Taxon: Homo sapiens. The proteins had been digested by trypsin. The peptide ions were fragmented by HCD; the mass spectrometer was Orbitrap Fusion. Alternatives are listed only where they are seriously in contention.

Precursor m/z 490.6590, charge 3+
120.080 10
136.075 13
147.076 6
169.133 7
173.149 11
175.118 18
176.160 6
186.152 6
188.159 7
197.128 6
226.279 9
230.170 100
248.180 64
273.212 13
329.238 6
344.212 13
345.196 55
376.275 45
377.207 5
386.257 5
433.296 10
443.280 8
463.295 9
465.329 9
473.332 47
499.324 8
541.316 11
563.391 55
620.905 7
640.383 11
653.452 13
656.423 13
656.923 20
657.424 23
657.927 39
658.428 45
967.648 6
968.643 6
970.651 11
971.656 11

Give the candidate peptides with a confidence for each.
(+229.16)-DPVVK(+229.16)PK(+229.16) [secure]

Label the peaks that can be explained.
230.170 = whole tag, 345.196 = b1, 563.391 = y6++, 473.332 = y2, 376.275 = y1, 653.452 = int(PVVK(+229.16)), 640.383 = b4, 541.316 = b3, 465.329 = y4++, 499.324 = b5++

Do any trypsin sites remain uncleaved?
It has none.

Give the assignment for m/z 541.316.
The ion b3 accounts for m/z 541.316: the first 3 residues (DPV), charge 1+.

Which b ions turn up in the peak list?
b1, b3, b4 and b5.